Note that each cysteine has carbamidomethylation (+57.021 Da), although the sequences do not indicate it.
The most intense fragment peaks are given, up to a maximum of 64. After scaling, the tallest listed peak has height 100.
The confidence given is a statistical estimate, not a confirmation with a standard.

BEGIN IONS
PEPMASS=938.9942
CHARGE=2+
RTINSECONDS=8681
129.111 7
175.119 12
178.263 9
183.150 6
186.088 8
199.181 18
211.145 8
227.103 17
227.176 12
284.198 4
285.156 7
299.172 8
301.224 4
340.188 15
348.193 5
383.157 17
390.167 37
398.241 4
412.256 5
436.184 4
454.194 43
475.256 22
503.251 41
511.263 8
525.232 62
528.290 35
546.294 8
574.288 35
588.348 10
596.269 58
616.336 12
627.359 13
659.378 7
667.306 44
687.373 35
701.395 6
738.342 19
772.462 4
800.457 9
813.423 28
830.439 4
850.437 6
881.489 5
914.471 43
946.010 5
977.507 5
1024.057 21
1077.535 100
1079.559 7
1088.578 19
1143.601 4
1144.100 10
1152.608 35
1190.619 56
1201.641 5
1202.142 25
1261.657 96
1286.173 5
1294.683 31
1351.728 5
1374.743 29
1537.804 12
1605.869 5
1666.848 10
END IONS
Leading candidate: IPEYIAIYTGEVPQQR (confidence 99%)
Calculated monoisotopic mass: 1875.9731 Da | Error: +0.4 ppm | Bond coverage: 11 of 15 | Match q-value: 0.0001 | Source protein: Probable transcriptional regulator protein, TetR family (RHE_PF00408, Q2JYN8) | Taxon: Rhizobium etli | Observed mass: 1875.974 Da | Order not fixed by the main ion series: I1-P2, G10-E11, P13-Q15
What each peak is: y1 (175.119) | a2 (183.150) | b2 (211.145) | int(PE) (227.103) | b3 (340.188) | int(YIA) (348.193) | int(PEY) (390.167) | a4 (475.256) | b4 (503.251) | y4-NH3 (511.263) | y4 (528.290) | int(PEYIA) (574.288) | b5 (616.336) | y5 (627.359) | a6 (659.378) | b6 (687.373) | a7 (772.462) | b7 (800.457) | y7 (813.423) | y8 (914.471) | y9 (1077.535) | y10 (1190.619) | y11 (1261.657) | y12 (1374.743) | y13 (1537.804) | y14 (1666.848)

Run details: This one is from Rhizobium etli CFN 42. Sample details: strain: CFN42; material: free-living cells; setting: free-living culture; time: 6 h growth; medium: minimal medium with ammonium chloride and succinate. Cleavage enzyme: trypsin. MS2 spectra: HCD, acquired on LTQ.